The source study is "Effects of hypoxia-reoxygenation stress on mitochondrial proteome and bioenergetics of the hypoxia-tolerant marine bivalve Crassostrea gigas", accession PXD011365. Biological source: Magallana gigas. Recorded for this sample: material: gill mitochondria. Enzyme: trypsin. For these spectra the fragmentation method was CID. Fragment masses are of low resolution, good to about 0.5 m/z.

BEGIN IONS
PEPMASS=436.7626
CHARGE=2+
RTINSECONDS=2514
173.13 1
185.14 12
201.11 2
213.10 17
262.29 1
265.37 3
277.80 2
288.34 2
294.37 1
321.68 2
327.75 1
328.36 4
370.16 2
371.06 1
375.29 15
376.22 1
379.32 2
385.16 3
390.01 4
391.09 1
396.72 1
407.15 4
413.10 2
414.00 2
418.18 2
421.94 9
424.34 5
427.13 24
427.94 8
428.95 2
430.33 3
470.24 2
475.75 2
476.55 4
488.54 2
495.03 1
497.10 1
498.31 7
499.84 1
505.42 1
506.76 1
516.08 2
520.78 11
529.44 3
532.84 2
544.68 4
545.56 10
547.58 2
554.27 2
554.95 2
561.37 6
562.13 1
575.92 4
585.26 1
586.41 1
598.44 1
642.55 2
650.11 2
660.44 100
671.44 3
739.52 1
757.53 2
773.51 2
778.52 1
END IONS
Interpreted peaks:
375.29: y3 +SLR
488.54: y4 +I
545.56: y5 +G
660.44: y6 +D
213.10: b2 +VI
328.36: b3 +D
385.16: b4 +G
498.31: b5 +I
185.14: a2
376.22: y3 M+1
Matches:
#1 VIDGISLR 99%
Modified residues: none | Chemical formula: C38H69N11O12 | Explained intensity: 52% | Bond coverage: 4 of 7 | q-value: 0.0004 | Neutral mass: 871.511 Da | Order not shown by the fragments: V1-I2, S6-R8